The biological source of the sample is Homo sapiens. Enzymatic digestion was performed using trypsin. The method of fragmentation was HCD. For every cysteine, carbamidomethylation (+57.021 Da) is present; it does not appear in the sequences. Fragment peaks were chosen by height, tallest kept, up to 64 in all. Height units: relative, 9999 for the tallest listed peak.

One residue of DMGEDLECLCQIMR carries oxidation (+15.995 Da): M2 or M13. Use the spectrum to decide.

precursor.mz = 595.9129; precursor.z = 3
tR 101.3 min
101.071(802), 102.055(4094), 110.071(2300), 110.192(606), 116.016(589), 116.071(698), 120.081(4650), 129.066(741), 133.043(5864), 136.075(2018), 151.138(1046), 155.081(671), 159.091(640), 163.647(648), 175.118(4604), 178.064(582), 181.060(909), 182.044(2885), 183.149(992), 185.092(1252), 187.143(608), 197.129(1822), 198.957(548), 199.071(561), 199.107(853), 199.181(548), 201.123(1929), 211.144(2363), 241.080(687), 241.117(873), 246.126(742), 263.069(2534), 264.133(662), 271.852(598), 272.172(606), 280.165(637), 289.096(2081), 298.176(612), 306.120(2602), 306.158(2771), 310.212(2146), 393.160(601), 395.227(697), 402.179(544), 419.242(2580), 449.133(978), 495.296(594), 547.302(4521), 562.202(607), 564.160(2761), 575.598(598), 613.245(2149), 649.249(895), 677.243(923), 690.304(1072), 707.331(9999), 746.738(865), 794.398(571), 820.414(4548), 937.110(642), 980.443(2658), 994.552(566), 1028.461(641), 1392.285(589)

The ion evidence from y4 at 547.302, y5 at 707.331 and y6 at 820.414 matches a modified M2 and not a modification on M13. Modification site M2, peptide DM(ox)GEDLECLCQIMR.

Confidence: confident
Peak assignments: Imm-Q (101.071), Imm-E (102.055), Imm-C(cam) (133.043), y1 (175.118), b2-CH4SO (199.071), b2 (263.069), y2 (306.158), int LCQ (402.179), y3 (419.242), b4 (449.133), y4 (547.302), b5 (564.160), b6-CH4SO (613.245), a6 (649.249), b6 (677.243), y5-NH3 (690.304), y5 (707.331), y6 (820.414), y7 (980.443)